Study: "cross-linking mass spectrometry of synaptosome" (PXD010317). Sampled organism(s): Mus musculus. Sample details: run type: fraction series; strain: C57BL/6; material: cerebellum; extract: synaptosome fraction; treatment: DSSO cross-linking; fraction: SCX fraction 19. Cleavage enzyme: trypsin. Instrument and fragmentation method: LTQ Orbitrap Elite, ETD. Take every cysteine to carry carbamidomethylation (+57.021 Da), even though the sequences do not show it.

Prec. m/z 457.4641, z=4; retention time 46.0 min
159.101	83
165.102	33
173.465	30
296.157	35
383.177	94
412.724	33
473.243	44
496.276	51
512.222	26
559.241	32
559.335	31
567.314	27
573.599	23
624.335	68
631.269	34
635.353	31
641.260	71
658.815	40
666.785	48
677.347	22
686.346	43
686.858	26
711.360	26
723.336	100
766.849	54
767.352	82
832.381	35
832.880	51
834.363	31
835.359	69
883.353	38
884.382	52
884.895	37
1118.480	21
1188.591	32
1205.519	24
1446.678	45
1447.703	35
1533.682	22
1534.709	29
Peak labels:
| m/z | ion |
|---|---|
| 159.101 | z(1) |
| 296.157 | z(2) |
| 496.276 | z(4) |
| 567.314 | z(5) |
| 624.335 | z(6) |
| 711.360 | z(7) |
| 473.243 | z(9)^2 |
| 658.815 | z(12)^2 |
| 832.381 | z(15)^2 |
| 165.102 | c(1) |
| 383.177 | c(3) |
| 512.222 | c(4) |
| 641.260 | c(5) |
| 883.353 | c(7) |
| 559.241 | c(9)^2 |
| 631.269 | c(11)^2 |
| 666.785 | c(12)^2 |
| 723.336 | c(13)^2 |
| 766.849 | c(14)^2 |
| 1188.591 | z(11)+H |
| 1446.678 | z(13)+H |
| 767.352 | c(14)^2+i |
| 832.880 | z(15)^2+i |
Top candidate: FMSEEQNHPSGALSHR
Estimated probability: 0.99
Close rivals: nothing close
Theoretical neutral mass: 1825.8166 Da
Precursor error: +5.9 ppm
Measured neutral mass: 1825.827 Da
Stretches of unproven order: M2-S3, Q6-N7, H8-P9